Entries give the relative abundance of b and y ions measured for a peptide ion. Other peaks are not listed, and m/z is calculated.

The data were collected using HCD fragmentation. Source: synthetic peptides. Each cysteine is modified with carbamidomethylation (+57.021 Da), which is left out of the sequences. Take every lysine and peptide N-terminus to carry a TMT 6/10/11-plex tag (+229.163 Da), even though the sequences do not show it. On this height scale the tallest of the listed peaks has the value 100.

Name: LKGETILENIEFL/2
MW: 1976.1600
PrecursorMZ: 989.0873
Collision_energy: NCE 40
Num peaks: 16
132.1019 9 y1
279.1703 11 y2
343.2543 10 b1
550.8576 100 b6^2
607.3997 68 b7^2
671.9210 73 b8^2
700.5121 9 b2
728.9424 49 b9^2
757.5336 3 b3
785.4844 3 b10^2
886.5762 14 b4
987.6239 20 b5
1100.7080 13 b6
1213.7920 5 b7
1342.8346 4 b8
1456.8776 4 b9

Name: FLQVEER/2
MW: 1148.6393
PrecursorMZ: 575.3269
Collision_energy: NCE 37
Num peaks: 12
175.1190 77 y1
304.1616 100 y2
377.2386 38 b1
433.2041 5 y3
490.3227 38 b2
532.2725 7 y4
618.3813 87 b3
660.3311 12 y5
717.4497 43 b4
773.4152 29 y6
846.4922 59 b5
975.5349 21 b6

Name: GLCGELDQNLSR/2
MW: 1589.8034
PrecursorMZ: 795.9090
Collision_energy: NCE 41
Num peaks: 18
175.1190 57 y1
262.1510 13 y2
287.1917 48 b1
375.2350 10 y3
400.2757 27 b2
489.2780 9 y4
560.3064 26 b3
617.3365 100 y5
732.3635 8 y6
746.3704 80 b5
845.4476 15 y7
859.4545 20 b6
974.4902 59 y8
1031.5116 10 y9
1102.5400 11 b8
1191.5422 8 y10
1216.5830 12 b9
1304.6263 4 y11

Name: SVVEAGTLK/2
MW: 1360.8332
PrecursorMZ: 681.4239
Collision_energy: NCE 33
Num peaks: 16
317.2022 68 b1
376.2757 85 y1
416.2707 100 b2
489.3598 28 y2
515.3391 81 b3
590.4075 20 y3
644.3817 98 b4
647.4290 73 y4
715.4188 47 b5
718.4661 84 y5
772.4402 17 b6
847.5087 58 y6
873.4879 21 b7
946.5771 49 y7
986.5720 17 b8
1045.6455 21 y8

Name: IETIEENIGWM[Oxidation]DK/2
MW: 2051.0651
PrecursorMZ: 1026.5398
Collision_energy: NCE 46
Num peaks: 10
343.2543 75 b1
376.2757 89 y1
472.2969 100 b2
491.3027 17 y2
573.3445 74 b3
686.4286 23 b4
815.4712 33 b5
944.5138 19 b6
1058.5568 14 b7
1228.6622 1 b9

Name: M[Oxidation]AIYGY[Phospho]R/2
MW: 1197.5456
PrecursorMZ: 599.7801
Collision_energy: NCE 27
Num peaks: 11
175.1190 100 y1
377.2056 63 b1
418.1486 15 y2
448.2427 28 b2
475.1701 27 y3
561.3268 83 b3
638.2334 52 y4
724.3901 45 b4
751.3174 36 y5
822.3546 58 y6
1024.4413 41 b6

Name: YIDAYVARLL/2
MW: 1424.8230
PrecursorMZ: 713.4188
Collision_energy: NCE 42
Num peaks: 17
132.1019 3 y1
245.1860 10 y2
393.2336 60 b1
401.2871 9 y3
472.3242 11 y4
506.3176 15 b2
571.3926 8 y5
591.3295 16 b8^2
621.3445 85 b3
692.3817 94 b4
734.4559 8 y6
805.4930 100 y7
855.4450 88 b5
920.5200 24 y8
954.5134 23 b6
1025.5505 14 b7
1033.6040 16 y9

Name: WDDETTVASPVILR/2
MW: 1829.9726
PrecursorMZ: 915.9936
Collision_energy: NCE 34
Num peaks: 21
175.1190 77 y1
288.2030 11 y2
401.2871 7 y3
416.2495 38 b1
531.2765 70 b2
597.4083 23 y5
646.3034 100 b3
684.4403 14 y6
755.4774 23 y7
775.3460 31 b4
854.5458 12 y8
955.5935 16 y9
977.4413 25 b6
1056.6411 26 y10
1076.5098 22 b7
1147.5469 27 b8
1185.6837 59 y11
1234.5789 25 b9
1300.7107 39 y12
1415.7377 29 y13
1430.7001 8 b11

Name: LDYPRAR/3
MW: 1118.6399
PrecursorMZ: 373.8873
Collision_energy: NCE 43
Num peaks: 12
175.1190 63 y1
201.6322 2 y3^2
246.1561 35 y2
250.1586 37 y4^2
331.6903 71 y5^2
343.2543 46 b1
389.2037 5 y6^2
402.2572 1 y3
458.2812 100 b2
499.3099 6 y4
621.3445 4 b3
662.3733 2 y5

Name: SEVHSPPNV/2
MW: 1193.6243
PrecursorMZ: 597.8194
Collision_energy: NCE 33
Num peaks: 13
232.1292 2 y2
329.1819 18 y3
341.6897 5 b4^2
385.2057 11 b5^2
426.2347 100 y4
433.7321 19 b6^2
446.2448 9 b2
513.2667 10 y5
539.2800 14 b8^2
545.3132 17 b3
682.3721 36 b4
769.4042 61 b5
866.4570 2 b6